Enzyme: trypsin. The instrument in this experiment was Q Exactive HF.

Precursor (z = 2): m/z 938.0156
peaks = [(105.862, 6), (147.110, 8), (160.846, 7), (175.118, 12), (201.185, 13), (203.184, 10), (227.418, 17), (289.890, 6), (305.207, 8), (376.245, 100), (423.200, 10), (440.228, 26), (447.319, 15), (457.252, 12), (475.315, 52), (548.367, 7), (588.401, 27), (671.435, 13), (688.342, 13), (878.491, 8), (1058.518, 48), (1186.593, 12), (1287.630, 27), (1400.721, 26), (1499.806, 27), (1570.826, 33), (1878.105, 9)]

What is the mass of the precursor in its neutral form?
The expression (m/z − 1.00728) × 2 evaluates to 1874.017 Da.

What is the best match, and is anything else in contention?
(+304.21)-AVLTQPSSVSGSPGQR, 99%

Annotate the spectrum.
| m/z | ion |
|---|---|
| 175.12 | y1+ |
| 457.25 | y4+ |
| 688.34 | y7+ |
| 1058.52 | y11+ |
| 1186.59 | y12+ |
| 1287.63 | y13+ |
| 1400.72 | y14+ |
| 1499.81 | y15+ |
| 376.25 | b1+ |
| 475.32 | b2+ |
| 588.40 | b3+ |
| 440.23 | y4-NH3+ |
| 671.44 | b4-H2O+ |
| 447.32 | a2+ |

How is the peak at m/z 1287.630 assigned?
At m/z 1287.630: y13+, corresponding to the last 13 residues (TQPSSVSGSPGQR), charge 1+.

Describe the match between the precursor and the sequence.
Calc. m/z 938.0155, error +0.1 ppm.

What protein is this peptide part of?
Ig-like domain-containing protein (A0A452E9L8), residues 20 to 35.